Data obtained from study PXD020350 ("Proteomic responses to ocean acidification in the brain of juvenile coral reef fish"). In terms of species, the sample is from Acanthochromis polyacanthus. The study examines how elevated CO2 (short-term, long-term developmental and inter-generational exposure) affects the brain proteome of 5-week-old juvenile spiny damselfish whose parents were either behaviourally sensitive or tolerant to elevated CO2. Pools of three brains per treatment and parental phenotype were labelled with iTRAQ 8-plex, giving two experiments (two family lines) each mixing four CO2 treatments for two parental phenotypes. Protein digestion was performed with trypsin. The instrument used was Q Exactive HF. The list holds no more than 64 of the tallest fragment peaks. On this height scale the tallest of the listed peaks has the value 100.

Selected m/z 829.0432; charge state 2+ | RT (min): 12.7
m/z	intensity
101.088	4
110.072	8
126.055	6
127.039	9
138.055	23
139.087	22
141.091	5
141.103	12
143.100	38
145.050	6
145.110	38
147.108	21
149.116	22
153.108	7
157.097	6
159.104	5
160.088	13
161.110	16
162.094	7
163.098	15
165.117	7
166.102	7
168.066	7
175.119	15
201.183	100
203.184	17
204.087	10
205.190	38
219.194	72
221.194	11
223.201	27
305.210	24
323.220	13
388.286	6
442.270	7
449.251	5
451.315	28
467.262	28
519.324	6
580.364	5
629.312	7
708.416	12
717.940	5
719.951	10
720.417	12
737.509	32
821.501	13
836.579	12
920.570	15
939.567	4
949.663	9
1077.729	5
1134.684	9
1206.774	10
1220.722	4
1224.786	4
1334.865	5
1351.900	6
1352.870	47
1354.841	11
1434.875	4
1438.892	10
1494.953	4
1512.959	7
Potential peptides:
1. (+304.21)-K(+304.21)VLGAEK(+304.21) (fairly confident, 90%)
Modified residues: an iTRAQ 8-plex tag on the N-terminus, an iTRAQ 8-plex tag on K1 and an iTRAQ 8-plex tag on K7 | Chemical formula: C54[13C]21H133N18[15N]3O19 | Precursor error: +1.0 ppm | Bonds covered: 5 of 6 | Protein match: H15 domain-containing protein (A0A3Q1EXB5) | Protein positions: 27-33 | Taxon: Acanthochromis polyacanthus | Measured neutral mass: 1656.072 Da | Residues the ladder does not order: G4-A5
Peak assignments: 305.210 [tag ion]; 451.315 [y1]; 580.364 [y2]; 708.416 [y4]; 737.509 [b1]; 821.501 [y5]; 836.579 [b2]; 920.570 [y6]; 949.663 [b3]; 1077.729 [b5]; 1206.774 [b6]